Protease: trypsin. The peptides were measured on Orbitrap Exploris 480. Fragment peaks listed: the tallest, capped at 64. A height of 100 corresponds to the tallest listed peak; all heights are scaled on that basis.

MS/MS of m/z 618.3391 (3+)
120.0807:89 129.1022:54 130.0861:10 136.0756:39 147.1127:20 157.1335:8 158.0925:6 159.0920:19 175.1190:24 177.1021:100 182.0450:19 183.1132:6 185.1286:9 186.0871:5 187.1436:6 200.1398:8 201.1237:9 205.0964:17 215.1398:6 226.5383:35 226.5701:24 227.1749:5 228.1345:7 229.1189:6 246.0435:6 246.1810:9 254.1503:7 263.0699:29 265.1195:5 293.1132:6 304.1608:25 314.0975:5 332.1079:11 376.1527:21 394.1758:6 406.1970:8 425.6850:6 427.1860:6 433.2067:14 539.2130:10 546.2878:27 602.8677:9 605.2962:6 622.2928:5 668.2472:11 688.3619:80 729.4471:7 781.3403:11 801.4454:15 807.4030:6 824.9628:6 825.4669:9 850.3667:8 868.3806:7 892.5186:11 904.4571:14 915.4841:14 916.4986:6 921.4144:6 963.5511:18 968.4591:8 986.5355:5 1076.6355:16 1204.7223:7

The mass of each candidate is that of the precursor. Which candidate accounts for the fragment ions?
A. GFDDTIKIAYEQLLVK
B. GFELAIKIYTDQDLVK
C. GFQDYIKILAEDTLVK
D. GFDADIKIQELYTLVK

Option A: GFDDTIKIAYEQLLVK. b and y ions matched: 10 for A, 4 for B, 4 for C and 4 for D.

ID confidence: very strong
Assignments:
147.1127: y1+
246.1810: y2+
729.4471: y6+
892.5186: y7+
963.5511: y8+
1076.6355: y9+
1204.7223: y10+
602.8677: y10++
824.9628: y14++
205.0964: b2+
129.1022: y1-H2O+
130.0861: y1-NH3+
177.1021: a2+
314.0975: internal DDT-H2O
332.1079: internal DDT
120.0807: imm. F
136.0756: imm. Y
825.4669: y14++ M+1
Probably mixed in: DM(ox)LYELSANLAALEER, 3+, precursor 618.64. Ions: y1+ 175.1190, b2+ 263.0699, y2+ 304.1608, b3+ 376.1527, y3+ 433.2067, b4+ 539.2130, y4+ 546.2878, y6+ 688.3619, b6+ 781.3403, y7+ 801.4454, b7+ 868.3806, y8+ 915.4841